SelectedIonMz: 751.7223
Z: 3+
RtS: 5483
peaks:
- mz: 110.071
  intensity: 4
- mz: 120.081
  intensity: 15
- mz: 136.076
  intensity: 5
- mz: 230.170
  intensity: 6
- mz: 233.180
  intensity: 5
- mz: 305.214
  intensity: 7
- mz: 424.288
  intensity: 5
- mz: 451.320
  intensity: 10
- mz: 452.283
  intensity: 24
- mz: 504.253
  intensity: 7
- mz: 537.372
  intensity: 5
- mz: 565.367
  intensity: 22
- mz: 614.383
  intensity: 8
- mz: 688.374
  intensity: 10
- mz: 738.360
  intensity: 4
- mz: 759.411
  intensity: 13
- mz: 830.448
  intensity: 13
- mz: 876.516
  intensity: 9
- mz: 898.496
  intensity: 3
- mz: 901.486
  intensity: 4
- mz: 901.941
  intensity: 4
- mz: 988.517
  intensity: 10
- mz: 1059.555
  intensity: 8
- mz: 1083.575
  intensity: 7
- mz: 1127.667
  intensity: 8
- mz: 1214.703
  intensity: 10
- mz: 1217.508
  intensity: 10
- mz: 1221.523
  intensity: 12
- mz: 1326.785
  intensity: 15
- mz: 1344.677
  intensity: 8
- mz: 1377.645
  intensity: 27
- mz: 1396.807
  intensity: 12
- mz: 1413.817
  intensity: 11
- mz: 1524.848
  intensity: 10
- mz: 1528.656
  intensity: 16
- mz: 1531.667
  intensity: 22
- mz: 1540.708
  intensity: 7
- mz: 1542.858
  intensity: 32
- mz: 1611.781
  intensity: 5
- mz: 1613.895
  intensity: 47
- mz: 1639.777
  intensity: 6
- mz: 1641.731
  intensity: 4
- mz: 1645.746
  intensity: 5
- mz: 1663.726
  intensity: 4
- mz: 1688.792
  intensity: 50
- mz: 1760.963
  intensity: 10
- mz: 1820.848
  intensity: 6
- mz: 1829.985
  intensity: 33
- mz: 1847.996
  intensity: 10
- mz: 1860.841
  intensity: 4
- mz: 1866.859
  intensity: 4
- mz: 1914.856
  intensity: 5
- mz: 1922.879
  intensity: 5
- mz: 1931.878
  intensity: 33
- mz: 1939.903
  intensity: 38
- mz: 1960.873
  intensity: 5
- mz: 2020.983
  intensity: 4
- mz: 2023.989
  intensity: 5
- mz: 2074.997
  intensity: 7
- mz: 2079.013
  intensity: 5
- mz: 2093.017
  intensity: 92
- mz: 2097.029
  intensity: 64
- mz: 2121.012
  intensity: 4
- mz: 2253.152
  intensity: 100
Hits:
* (tmtpro)-FIPC(cam)SPFSDYVYK(tmtpro) plus a sodium ion in place of a proton (+21.982 Da), site not determined, 0.90
Species: Rattus norvegicus
Peak assignments: 120.081 immonium F, 136.076 immonium Y, 305.214 whole tag, 424.288 a1+, 451.320 y1+, 452.283 b1+, 537.372 a2+, 565.367 b2+, 614.383 y2+, 876.516 y4+, 988.517 b6-H2O+, 1344.677 y8+, 1377.645 b9+, 1540.708 b10+, 1611.781 a11+, 1639.777 b11+, 1688.792 y11+, 2253.152 precursor+

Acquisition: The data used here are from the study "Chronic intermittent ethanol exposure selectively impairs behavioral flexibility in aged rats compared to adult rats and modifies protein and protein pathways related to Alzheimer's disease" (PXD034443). Sample source (organism): Rattus norvegicus. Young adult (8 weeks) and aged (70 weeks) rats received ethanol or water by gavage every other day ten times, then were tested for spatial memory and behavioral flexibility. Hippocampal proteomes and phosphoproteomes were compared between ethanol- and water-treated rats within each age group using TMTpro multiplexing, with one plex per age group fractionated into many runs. Sample details: material: hippocampus; time: aged (70 weeks old at start); tmt mix: ethanol gavage and water gavage rats; fraction: 5. Proteins were cut into peptides with trypsin. MS instrument: Q Exactive HF.